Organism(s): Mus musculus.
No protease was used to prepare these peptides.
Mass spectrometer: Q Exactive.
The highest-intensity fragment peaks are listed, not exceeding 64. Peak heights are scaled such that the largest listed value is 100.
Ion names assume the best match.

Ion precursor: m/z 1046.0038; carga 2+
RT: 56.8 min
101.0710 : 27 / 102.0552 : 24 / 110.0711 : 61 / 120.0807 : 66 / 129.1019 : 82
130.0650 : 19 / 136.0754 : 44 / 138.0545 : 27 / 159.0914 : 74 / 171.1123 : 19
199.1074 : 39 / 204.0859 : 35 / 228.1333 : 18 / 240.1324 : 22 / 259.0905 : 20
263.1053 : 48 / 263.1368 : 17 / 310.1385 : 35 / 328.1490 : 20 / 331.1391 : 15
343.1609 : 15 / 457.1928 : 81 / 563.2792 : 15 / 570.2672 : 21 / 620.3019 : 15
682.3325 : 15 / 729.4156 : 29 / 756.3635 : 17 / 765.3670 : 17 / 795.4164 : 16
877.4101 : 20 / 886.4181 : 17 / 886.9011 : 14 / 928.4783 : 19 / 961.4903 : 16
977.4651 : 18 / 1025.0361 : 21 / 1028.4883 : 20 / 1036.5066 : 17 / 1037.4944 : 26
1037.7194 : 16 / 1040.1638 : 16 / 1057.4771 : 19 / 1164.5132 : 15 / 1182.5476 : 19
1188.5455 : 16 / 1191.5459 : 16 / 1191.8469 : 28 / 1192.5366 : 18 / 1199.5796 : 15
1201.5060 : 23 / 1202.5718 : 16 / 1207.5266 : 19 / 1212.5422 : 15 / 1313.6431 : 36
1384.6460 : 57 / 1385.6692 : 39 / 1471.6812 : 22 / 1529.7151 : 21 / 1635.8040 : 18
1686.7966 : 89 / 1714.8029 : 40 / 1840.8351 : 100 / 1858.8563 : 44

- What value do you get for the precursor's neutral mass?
  First m/z − 1.00728, then × 2: 2089.993 Da.

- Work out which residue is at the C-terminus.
  T, threonine.

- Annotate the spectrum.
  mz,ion
102.0552,y1-H2O
159.0914,immonium W
171.1123,a2
199.1074,b2
310.1385,b3-H2O
328.1490,b3
331.1391,int(SGW)
457.1928,b4
563.2792,y5
620.3019,y6
682.3325,b6
756.3635,b15-NH3(2+)
795.4164,b7
877.4101,b17-H2O(2+)
886.4181,b17(2+)
977.4651,b19-H2O(2+)
1037.4944,precursor-NH3(2+)
1182.5476,b11-H2O
1313.6431,b12
1471.6812,b14
1714.8029,b16
1840.8351,b18-H2O
1858.8563,b18

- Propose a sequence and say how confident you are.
  PTEEPKLGSTC[Carbamidomethyl]LASGWGSIT [secure]

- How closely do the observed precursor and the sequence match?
  The calculated m/z is 1046.0068, so the error is -2.9 ppm.

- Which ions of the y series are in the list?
  y5 and y6.

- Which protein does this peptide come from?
  Kallikrein 1-related peptidase b3 (Klk1b3, P00756), residues 142 to 161 (other genes whose proteins hold it: 7).